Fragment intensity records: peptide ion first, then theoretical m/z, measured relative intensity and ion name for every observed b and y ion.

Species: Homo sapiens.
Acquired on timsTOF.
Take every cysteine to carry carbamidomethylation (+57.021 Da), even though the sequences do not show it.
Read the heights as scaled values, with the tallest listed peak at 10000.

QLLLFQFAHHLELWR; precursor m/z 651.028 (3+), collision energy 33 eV
604.820(10000) <y9^2>
742.383(6094) <y11^2>
798.925(5762) <y12^2>
668.849(5366) <y10^2>
531.286(4768) <y8^2>
603.325(4768) <y4>
716.409(4768) <y5>
495.767(4636) <y7^2>
355.234(4436) <b3>
474.282(4370) <y3>
855.467(4370) <y13^2>
853.468(3245) <y6>
990.527(3113) <y7>
361.198(3047) <y2>
1061.564(2715) <y8>
1208.632(1987) <y9>
1098.609(1259) <b9>

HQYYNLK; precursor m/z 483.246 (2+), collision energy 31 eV
592.251(10000) <b4>
266.125(8105) <b2>
429.188(6982) <b3>
537.303(6895) <y4>
374.240(4915) <y3>
706.294(4915) <b5>
700.366(2932) <y5>

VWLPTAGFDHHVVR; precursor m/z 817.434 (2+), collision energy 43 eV
966.490(10000) <y8>
286.155(8921) <b2>
510.315(8647) <y4>
399.239(8110) <b3>
1037.528(7432) <y9>
725.398(7295) <b7>
647.374(7163) <y5>
1235.628(5137) <y11>
668.377(5000) <b6>
762.401(3108) <y6>
1138.575(1487) <y10>

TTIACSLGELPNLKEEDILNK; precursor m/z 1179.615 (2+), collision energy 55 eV
374.240(10000) <y3>
487.324(7417) <y4>
1046.519(5244) <b10>
933.435(4919) <b9>
387.224(4597) <b4>
1425.795(4597) <y12>
747.371(3953) <b7>
1554.837(3953) <y13>
1101.615(2742) <y9>
1312.711(2419) <y11>
731.393(968) <y6>

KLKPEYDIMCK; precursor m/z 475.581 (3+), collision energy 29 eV
438.184(10000) <y3>
467.334(8081) <b4>
1055.454(6162) <y8>
551.268(5757) <y4>
639.815(5757) <b10^2>
874.467(5757) <b7>
666.295(5352) <y5>
829.358(4646) <y6>
958.401(3940) <y7>
759.440(3738) <b6>

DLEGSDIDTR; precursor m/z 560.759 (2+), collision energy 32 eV
763.358(10000) <y7>
892.401(5894) <y8>
706.337(3066) <y6>
619.305(2683) <y5>
391.194(2286) <y3>
276.167(1975) <y2>
504.278(1923) <y4>
229.118(925) <b2>
415.182(853) <b4>
358.161(561) <b3>
502.214(333) <b5>
617.241(322) <b6>

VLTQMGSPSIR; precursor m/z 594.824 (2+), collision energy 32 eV
472.288(10000) <y4>
875.440(8423) <y8>
559.320(8159) <y5>
616.341(8027) <y6>
442.266(7368) <b4>
976.488(6841) <y9>
747.382(6709) <y7>
573.307(5264) <b5>

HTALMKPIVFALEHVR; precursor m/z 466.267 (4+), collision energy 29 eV
540.289(10000) <y4>
423.235(5703) <b4>
871.478(5278) <y7>
411.246(2808) <y3>
653.373(2510) <y5>
554.276(2170) <b5>
720.413(2042) <y12^2>
970.547(1702) <y8>
682.370(1149) <b6>
310.151(979) <b3>

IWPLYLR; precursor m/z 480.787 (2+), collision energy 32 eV
661.403(10000) <y5>
451.266(2722) <y3>
564.350(1877) <y4>
300.171(1808) <b2>
847.482(1267) <y6>

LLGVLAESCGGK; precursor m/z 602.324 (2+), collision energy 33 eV
821.382(10000) <y8>
284.197(9600) <b3>
637.261(6333) <y6>
383.265(5830) <b4>
977.472(5176) <y10>
708.298(4976) <y7>
227.175(3918) <b2>
421.186(3418) <y4>
920.451(2815) <y9>
1090.556(2010) <y11>
508.218(1206) <y5>

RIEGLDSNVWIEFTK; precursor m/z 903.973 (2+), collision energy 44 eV
684.367(10000) <b6>
823.435(8774) <y6>
524.271(8398) <y4>
984.511(8018) <b9>
569.341(6699) <b5>
395.229(6040) <y3>
922.503(5000) <y7>
1170.590(4246) <b10>
885.442(3208) <b8>
637.356(1698) <y5>

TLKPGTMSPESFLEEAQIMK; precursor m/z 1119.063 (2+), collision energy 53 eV
1639.771(10000) <y14>
391.237(9136) <y3>
729.396(7656) <b7>
1042.524(6050) <b10>
1195.603(5308) <y10>
590.333(3950) <y5>
1421.698(3828) <y12>
1276.624(3086) <b12>

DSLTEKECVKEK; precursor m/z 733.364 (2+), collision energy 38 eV
503.319(10000) <y4>
663.349(4316) <y5>
920.487(4246) <y7>
1150.577(4172) <y9>
276.155(4028) <y2>
1062.477(4028) <b9>
803.378(3381) <b7>
963.409(3237) <b8>
1049.530(2086) <y8>
792.392(863) <y6>

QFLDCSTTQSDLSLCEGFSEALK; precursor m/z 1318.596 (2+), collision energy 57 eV
1040.472(10000) <y9>
460.277(6582) <y4>
547.309(5615) <y5>
751.308(5225) <b6>
276.134(4646) <b2>
694.377(4646) <y6>
953.403(4324) <b8>
504.245(4258) <b4>
389.218(3743) <b3>
331.234(3677) <y3>
664.276(3484) <b5>
1240.588(3354) <y11>
1153.556(2839) <y10>
1081.462(2323) <b9>
751.398(2258) <y7>
1168.494(2129) <b10>
1555.731(1677) <y14>
880.441(1161) <y8>